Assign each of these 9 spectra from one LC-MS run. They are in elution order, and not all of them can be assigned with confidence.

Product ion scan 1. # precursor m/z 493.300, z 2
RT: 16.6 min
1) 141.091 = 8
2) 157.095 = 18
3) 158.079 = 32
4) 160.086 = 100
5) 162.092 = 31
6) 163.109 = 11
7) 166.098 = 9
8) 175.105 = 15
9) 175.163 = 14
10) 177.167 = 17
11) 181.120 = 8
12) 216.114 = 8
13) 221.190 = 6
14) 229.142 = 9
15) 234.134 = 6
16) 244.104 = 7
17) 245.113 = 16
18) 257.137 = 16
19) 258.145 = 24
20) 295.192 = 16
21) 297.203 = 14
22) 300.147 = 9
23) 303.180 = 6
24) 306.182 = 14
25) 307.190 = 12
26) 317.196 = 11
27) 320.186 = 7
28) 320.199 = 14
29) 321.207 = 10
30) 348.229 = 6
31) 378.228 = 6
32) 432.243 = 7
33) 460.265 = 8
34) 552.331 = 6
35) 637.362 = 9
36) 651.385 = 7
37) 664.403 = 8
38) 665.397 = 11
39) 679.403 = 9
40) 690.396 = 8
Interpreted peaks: no ion series assigned
Likeliest peptide: no peptide assigned

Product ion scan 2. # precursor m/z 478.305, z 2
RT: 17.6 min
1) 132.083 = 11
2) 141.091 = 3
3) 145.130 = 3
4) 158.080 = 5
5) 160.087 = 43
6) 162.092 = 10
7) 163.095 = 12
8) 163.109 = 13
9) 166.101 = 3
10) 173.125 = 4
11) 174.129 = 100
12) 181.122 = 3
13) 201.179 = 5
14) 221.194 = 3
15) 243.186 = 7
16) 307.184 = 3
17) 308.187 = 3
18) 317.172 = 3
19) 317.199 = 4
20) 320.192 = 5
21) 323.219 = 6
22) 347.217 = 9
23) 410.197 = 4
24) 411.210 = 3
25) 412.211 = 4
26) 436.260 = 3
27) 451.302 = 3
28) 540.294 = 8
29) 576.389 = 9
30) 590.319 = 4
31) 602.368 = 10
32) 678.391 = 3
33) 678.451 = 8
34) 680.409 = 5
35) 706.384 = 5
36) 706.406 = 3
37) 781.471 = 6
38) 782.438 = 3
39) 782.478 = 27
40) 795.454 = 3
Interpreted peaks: no ion series assigned
Likeliest peptide: no reliable match

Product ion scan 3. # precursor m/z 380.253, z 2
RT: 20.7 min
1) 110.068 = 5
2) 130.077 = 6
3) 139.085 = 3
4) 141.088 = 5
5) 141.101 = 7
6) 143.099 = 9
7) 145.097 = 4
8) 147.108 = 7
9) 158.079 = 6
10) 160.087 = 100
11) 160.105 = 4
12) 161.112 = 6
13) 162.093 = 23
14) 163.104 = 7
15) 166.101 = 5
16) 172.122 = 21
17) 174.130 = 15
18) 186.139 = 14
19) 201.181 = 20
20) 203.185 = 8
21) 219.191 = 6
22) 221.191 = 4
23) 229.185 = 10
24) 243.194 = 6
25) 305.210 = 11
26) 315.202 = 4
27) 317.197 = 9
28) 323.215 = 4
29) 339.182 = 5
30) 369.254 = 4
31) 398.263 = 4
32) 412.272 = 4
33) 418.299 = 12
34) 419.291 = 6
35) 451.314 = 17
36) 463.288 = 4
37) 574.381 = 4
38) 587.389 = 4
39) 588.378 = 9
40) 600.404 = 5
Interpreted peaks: no ion series assigned
Likeliest peptide: not identified

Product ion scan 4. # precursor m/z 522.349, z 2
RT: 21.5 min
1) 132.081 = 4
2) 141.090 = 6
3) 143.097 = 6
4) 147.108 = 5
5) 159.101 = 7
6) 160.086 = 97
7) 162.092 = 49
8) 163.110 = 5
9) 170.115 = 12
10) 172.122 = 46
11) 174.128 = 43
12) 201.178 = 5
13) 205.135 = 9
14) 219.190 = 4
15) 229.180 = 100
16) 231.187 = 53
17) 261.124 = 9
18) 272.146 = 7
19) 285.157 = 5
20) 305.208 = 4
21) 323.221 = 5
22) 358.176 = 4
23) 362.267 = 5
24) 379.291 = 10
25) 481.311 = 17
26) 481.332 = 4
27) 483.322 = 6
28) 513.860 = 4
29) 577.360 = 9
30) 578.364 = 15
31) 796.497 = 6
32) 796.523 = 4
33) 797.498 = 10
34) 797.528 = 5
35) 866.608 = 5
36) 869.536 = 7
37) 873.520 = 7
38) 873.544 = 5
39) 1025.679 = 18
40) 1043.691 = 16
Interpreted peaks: no ion series assigned
Likeliest peptide: unidentified

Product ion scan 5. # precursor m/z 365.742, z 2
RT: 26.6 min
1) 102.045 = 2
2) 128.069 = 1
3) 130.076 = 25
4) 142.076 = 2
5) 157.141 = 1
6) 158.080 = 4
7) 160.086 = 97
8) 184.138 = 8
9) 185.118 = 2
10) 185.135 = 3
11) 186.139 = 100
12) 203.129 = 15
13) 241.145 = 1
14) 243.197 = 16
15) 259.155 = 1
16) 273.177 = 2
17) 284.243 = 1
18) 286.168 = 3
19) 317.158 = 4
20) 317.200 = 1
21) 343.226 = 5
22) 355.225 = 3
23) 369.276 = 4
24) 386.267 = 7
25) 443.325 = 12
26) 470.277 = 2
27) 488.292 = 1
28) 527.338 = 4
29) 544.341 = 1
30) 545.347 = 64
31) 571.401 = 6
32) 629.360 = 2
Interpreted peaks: no ion series assigned
Likeliest peptide: no peptide assigned

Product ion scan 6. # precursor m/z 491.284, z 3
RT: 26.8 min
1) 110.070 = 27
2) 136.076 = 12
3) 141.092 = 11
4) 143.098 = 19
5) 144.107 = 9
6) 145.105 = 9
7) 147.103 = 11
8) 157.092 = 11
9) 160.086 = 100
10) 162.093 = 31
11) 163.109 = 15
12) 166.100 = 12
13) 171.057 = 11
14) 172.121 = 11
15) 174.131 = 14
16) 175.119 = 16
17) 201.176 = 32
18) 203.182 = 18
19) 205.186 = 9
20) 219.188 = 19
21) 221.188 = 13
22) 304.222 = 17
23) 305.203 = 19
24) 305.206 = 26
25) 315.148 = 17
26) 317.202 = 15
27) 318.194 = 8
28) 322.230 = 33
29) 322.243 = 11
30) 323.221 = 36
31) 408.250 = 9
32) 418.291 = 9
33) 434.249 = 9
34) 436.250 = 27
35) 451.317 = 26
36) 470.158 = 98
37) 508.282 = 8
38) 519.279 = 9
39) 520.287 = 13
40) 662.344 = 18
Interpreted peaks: no ion series assigned
Likeliest peptide: unknown

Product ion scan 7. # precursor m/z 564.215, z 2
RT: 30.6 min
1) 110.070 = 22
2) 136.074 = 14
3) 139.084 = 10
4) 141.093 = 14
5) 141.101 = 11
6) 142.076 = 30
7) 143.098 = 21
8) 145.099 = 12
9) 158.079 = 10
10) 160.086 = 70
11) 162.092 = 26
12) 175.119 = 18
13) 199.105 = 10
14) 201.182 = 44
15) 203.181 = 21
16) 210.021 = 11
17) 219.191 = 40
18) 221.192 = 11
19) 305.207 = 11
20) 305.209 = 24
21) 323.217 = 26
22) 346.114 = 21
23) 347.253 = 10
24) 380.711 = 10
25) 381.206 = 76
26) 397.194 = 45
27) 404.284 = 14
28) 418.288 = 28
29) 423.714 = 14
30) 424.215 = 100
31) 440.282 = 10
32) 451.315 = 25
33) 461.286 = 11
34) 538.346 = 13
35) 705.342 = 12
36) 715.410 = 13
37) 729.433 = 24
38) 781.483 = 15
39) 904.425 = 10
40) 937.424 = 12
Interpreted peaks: no ion series assigned
Likeliest peptide: unidentified

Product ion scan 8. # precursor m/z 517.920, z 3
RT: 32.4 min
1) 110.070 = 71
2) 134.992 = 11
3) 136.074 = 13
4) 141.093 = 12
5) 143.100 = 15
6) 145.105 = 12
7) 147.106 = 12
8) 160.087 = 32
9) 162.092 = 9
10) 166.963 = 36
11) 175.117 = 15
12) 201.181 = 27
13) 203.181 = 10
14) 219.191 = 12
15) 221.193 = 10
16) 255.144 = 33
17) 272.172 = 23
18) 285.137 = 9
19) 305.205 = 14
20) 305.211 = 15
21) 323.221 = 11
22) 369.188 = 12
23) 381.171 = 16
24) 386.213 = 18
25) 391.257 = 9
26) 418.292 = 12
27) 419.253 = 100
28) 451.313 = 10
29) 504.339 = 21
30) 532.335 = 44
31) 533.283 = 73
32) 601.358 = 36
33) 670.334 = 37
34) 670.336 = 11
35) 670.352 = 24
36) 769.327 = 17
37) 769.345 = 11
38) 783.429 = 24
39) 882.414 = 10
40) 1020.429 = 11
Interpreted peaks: 175.117 = y1 +R; 272.172 = y2 +P; 285.137 = y4(2+) +C[+57.0215]H; 1020.429 = y8; 419.253 = b1 +[+304.2054]-N; 532.335 = b2 +I; 255.144 = y2-NH3; 601.358 = b3-H2O; 391.257 = a1; 504.339 = a2; 110.070 = H immonium; 305.211 = whole tag
Likeliest peptide: [+304.2054]-NISFC[+57.0215]GC[+57.0215]HPR (55%); other (45%)

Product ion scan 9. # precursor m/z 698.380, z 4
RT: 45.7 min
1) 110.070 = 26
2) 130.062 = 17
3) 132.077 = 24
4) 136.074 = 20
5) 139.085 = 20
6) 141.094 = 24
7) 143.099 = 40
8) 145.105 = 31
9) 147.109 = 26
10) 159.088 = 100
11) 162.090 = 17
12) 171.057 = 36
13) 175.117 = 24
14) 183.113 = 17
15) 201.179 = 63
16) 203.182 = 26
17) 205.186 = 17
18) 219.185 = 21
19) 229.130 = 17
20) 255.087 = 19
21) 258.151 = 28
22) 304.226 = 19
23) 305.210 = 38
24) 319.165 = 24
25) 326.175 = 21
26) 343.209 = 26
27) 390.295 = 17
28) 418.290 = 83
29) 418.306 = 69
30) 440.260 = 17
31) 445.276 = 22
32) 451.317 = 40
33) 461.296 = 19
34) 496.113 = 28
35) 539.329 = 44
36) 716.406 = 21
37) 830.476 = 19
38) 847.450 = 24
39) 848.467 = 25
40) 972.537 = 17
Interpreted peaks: 175.117 = y1 +R; 343.209 = y3 +PA; 539.329 = y5 +PV; 972.537 = y14(2+); 418.290 = b1 +[+304.2054]-I; 847.450 = b5; 229.130 = y2-NH3; 326.175 = y3-NH3; 390.295 = a1; 159.088 = W immonium; 305.210 = whole tag
Likeliest peptide: [+304.2054]-IPSNMWVEAWETAK[+304.2054]PVPAR (50%); other (50%)

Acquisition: Taxonomy: Mus musculus. Recorded for this sample: material: cultured fibroblast cells; time: 24 h treatment; medium: DMEM with 10% fetal bovine serum; mixed in run: normal NIH-3T3 and Ras-transformed NIH-3T3 cells treated with vehicle (DMSO), geldanamycin, PU-H71 or pochoxime A. The sample was digested using trypsin. The data come from TripleTOF 5600.